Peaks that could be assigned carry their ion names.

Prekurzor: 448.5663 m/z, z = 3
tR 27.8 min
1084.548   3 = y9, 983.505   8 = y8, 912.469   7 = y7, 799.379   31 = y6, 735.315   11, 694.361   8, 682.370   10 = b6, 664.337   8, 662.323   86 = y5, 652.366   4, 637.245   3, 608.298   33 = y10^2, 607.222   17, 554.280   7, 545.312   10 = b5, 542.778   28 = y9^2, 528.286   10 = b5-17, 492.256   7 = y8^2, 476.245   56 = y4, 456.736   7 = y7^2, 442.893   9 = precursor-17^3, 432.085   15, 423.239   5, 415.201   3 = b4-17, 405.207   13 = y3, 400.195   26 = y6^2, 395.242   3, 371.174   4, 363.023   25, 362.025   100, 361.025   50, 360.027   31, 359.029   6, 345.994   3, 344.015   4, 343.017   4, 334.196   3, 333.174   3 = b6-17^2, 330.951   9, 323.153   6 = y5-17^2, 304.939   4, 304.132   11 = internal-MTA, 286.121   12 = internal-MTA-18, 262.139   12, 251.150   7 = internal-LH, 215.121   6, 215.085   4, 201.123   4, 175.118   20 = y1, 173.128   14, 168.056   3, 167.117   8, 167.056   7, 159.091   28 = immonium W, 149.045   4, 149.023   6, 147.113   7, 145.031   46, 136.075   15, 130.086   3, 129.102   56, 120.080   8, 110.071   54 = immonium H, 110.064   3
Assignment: KMTALHWATER [0.99]
Monoisotopic mass: 1342.6816 Da
Explained intensity: 48%
Protein match: GA-binding protein subunit beta-2 (GABPB2, Q8TAK5)
Organism: Homo sapiens
Residues whose order the peaks leave open: T9-E10

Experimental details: Species: Homo sapiens. MS/MS fragmentation: HCD.